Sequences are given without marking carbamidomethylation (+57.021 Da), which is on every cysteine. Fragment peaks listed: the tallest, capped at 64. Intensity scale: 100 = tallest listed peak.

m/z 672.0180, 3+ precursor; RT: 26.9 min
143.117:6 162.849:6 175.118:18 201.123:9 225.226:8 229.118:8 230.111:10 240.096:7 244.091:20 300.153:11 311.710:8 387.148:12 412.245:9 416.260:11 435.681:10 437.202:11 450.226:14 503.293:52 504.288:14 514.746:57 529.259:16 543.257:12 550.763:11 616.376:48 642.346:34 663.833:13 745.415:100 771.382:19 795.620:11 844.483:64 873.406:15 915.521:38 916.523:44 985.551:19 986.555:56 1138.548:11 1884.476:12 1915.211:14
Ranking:
1) (ac)-TQKEIEQEAAVELSQLR - secure, 99%
Modifications: acetylation on the N-terminus | Elemental formula: C85H144N24O32 | Precursor mass error: -2.8 ppm | Matched intensity: 73% | Cleavages seen: 12 of 16 | From protein: Cytochrome b-c1 complex subunit Rieske, mitochondrial (UQCRFS1, P47985) | Position in protein: 180-196 | Measured neutral mass: 2013.032 Da | Residues the ladder does not order: T1-E4, Q15-L16
Marked peaks:
143.117 6 unknown
162.849 6 unknown
175.118 18 y1
201.123 9 int(LS)
225.226 8 unknown
229.118 8 int(VE)
230.111 10 unknown
240.096 7 unknown
244.091 20 unknown
300.153 11 int(AVE)
311.710 8 unknown
387.148 12 int(EQE)
412.245 9 unknown
416.260 11 y3
435.681 10 unknown
437.202 11 unknown
450.226 14 b7++
503.293 52 y4
504.288 14 unknown
514.746 57 b8++
529.259 16 b4
543.257 12 unknown
550.763 11 unknown
616.376 48 y5
642.346 34 b5
663.833 13 unknown
745.415 100 y6
771.382 19 b6
795.620 11 unknown
844.483 64 y7
873.406 15 unknown
915.521 38 y8
916.523 44 y8 iso1
985.551 19 unknown
986.555 56 y9
1138.548 11 unknown
1884.476 12 unknown
1915.211 14 unknown

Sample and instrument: Sampled organism(s): Homo sapiens. Proteins were proteolysed with trypsin. Fragmentation technique: HCD.